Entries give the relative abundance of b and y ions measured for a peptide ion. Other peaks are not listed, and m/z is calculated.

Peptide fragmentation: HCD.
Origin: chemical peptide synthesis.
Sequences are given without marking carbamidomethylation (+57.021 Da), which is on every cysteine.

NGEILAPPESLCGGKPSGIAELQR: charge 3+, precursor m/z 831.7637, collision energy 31
948.49/100 = y18²⁺;175.12/66 = y1;301.11/42 = b3;172.07/21 = b2;984.00/17 = y19²⁺
970.53/15 = y9;899.96/15 = y17²⁺;414.20/11 = b4;527.28/9 = b5;743.40/8 = y14²⁺
598.32/7 = b6;939.47/6 = b19²⁺;1161.61/6 = y22²⁺;810.91/6 = b16²⁺;303.18/6 = y2
921.47/4 = b9;854.42/4 = b17²⁺;1372.70/4 = y13;786.91/4 = y15²⁺;1798.91/4 = y17
416.26/2 = y3;1121.58/2 = b11;974.99/2 = b20²⁺;549.82/1 = y10²⁺;1160.09/1 = b23²⁺
1338.64/1 = b13;1039.51/1 = b21²⁺;851.43/1 = y16²⁺;485.77/1 = y9²⁺;1212.67/1 = y12
1572.82/1 = y15;616.34/1 = y5;1008.50/1 = b10

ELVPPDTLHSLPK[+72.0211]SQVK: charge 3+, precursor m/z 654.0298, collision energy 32
809.94/100 = y14²⁺;243.13/82 = b2;758.44/43 = y6;147.11/35 = y1;761.42/29 = y13²⁺
461.27/23 = y4;548.31/12 = y9²⁺;1095.62/8 = y9;958.56/8 = y8;342.20/6 = b3
246.18/6 = y2;871.52/4 = y7;379.72/4 = y6²⁺;650.35/4 = b12²⁺;1202.64/3 = b11
436.27/3 = y7²⁺;374.24/3 = y3;752.38/2 = b7

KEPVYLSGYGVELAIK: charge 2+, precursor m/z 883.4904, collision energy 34
258.14/100 = b2;1036.57/92 = y10;147.11/77 = y1;1312.71/74 = y12;949.54/61 = y9
260.20/54 = y2;1149.65/37 = y11;729.45/26 = y7

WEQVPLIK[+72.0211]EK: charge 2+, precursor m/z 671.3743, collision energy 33
799.49/100 = y6;444.19/23 = b3;476.27/21 = y3;316.13/21 = b2;898.56/15 = y7
1026.62/10 = y8;589.36/10 = y4;1155.66/8 = y9;147.11/5 = y1;400.25/5 = y6²⁺
702.44/4 = y5;543.26/3 = b4;276.16/2 = y2;1195.64/1 = b9

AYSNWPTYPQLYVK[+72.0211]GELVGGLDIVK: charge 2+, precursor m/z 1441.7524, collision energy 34
701.42/100 = y7;1099.64/86 = y11;622.26/77 = b5;235.11/73 = b2;1299.75/56 = y12
1900.08/38 = y17;436.18/36 = b4;1561.88/36 = y14;147.11/34 = y1;644.40/33 = y6
1398.82/30 = y13;913.57/24 = y9;800.49/22 = y8